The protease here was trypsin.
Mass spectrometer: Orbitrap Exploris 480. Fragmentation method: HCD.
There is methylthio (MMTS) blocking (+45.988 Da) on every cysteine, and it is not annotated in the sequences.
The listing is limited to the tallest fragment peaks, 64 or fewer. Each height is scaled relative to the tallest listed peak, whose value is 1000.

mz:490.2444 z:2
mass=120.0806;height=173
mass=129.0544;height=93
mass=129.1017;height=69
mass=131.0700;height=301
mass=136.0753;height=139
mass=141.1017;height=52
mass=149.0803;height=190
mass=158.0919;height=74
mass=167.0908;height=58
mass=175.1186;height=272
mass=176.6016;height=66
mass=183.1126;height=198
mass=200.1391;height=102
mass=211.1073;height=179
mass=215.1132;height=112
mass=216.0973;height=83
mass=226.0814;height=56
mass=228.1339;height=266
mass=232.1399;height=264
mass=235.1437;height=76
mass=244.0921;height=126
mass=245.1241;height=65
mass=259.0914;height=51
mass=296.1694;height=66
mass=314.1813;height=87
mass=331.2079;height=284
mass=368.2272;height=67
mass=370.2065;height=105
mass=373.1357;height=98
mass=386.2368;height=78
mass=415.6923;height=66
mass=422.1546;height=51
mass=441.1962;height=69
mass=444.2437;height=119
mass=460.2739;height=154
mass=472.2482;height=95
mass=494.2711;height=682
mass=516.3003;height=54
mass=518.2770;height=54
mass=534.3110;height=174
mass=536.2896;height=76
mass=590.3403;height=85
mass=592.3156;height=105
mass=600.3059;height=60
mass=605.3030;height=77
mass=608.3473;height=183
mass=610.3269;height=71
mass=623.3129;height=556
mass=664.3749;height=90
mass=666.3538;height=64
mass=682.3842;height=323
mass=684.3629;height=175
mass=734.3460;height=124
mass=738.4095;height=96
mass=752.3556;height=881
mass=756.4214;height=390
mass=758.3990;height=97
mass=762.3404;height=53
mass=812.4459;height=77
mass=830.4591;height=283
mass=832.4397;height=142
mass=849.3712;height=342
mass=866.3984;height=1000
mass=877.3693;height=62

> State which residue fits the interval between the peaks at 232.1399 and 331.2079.
Gap: 99.0680 | Match: valine (V) | Residue mass: 99.0684

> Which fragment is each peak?
175.12 -> y1 +R, 232.14 -> y2 +G, 331.21 -> y3 +V, 494.27 -> y4 +Y, 623.31 -> y5 +E, 752.36 -> y6 +E, 866.40 -> y7 +N, 228.13 -> b2 +IN, 158.09 -> y1-NH3, 215.11 -> y2-NH3, 314.18 -> y3-NH3, 605.30 -> y5-H2O, 734.35 -> y6-H2O, 849.37 -> y7-NH3, 211.11 -> b2-NH3, 200.14 -> a2, 216.10 -> internal NE-CO, 226.08 -> internal NE-H2O, 244.09 -> internal NE, 259.09 -> internal EE, 373.14 -> internal NEE, 422.15 -> internal EEY, 136.08 -> imm. Y

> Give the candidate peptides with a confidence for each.
INEEYVGR
ID confidence: almost certain
Next best: -

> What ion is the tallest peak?
m/z 866.3984, ion y7, the last 7 residues (NEEYVGR), charge 1+.

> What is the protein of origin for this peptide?
carotenoid 9,10-dioxygenase (AXG93_4875s1080, A0A176WMU8), residues 487 to 494 (shared; other genes: 1).